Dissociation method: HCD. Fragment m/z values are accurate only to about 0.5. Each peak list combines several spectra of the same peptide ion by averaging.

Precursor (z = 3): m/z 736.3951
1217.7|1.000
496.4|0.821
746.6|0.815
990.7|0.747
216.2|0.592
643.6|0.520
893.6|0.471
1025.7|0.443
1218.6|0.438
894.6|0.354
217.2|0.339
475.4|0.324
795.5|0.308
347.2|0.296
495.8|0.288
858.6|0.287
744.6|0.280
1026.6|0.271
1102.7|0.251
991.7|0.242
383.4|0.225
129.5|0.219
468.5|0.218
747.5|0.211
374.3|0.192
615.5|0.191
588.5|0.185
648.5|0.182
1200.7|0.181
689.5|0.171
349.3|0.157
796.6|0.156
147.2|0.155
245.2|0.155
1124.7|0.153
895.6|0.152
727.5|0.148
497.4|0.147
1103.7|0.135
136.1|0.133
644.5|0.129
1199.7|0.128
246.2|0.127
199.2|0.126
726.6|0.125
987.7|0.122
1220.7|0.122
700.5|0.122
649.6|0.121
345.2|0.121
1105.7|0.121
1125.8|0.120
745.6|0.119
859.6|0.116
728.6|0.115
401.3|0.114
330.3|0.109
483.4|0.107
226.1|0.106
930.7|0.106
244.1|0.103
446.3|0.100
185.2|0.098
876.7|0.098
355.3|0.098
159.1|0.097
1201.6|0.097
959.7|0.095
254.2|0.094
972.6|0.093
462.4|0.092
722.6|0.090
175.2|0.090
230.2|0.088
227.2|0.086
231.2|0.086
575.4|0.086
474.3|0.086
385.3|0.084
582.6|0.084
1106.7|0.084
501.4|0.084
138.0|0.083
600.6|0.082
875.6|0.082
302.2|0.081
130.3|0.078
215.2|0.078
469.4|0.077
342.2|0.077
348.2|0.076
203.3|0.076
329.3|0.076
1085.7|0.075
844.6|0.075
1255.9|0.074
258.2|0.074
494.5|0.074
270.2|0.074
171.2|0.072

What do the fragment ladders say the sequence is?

Precursor record: m/z 736.3951 | charge 3+ | neutral mass 2206.163 Da.

y series from the C-terminal end, starting value H2O + H+ (19.018):
y1 147.2: +128.2 = K/Q
y ion 374.3: +227.1 = a gap that could be A + R, or K/Q + V, or L/I + N
y ion 475.4: +101.1 = T
y ion 588.5: +113.1 = L/I
y ion 689.5: +101.0 = T
y ion 746.6: +57.1 = G
y ion 893.6: +147.0 = F
y ion 990.7: +97.1 = P
y ion 1105.7: +115.0 = D
y ion 1220.7: +115.0 = D
What is left from the last y ion to MH+: 986.5 = an unresolved gap

b-ion ladder, read starting at the N-terminus, from a single proton (1.007):
b2 270.2: +269.2 = a gap that could be L/I + R
b3 383.4: +113.2 = L/I
b4 496.4: +113.0 = L/I
b5 643.6: +147.2 = F
b6 744.6: +101.0 = T
b7 858.6: +114.0 = N
b8 987.7: +129.1 = E
b9 1102.7: +115.0 = D
b10 1217.7: +115.0 = D

Together the steps give (269.2 Da)LLFTNEDDPFGTLT(227.1 Da)(K/Q), with each open stretch written as its mass. I and L are not distinguished.

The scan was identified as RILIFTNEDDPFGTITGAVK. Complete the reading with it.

RI weighs 269.185, for the gap of 269.2.
GAV weighs 227.127, for the gap of 227.1.
Calculated mass 2206.163 Da; observed 2206.163 Da.

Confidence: near certain, 99%
Matched peaks: 147.2 = y1, 374.3 = y4, 475.4 = y5, 588.5 = y6, 689.5 = y7, 746.6 = y8, 893.6 = y9, 990.7 = y10, 495.8 = y10++, 1105.7 = y11, 1220.7 = y12, 270.2 = b2, 383.4 = b3, 496.4 = b4, 643.6 = b5, 744.6 = b6, 858.6 = b7, 987.7 = b8, 494.5 = b8++, 1102.7 = b9, 1217.7 = b10, 875.6 = y9-H2O, 726.6 = b6-H2O, 727.5 = b6-NH3, 1085.7 = b9-NH3, 1199.7 = b10-H2O, 600.6 = b10-H2O++, 355.3 = a3, 468.5 = a4, 615.5 = a5, 959.7 = a8, 972.6 = b18-H2O++ or y10-H2O, 497.4 = b4 iso1, 644.5 = b5 iso1, 745.6 = b6 iso1, 747.5 = y8 iso1, 859.6 = b7 iso1, 991.7 = y10 iso1, 1103.7 = b9 iso1, 1106.7 = y11 iso1, 1218.6 = b10 iso1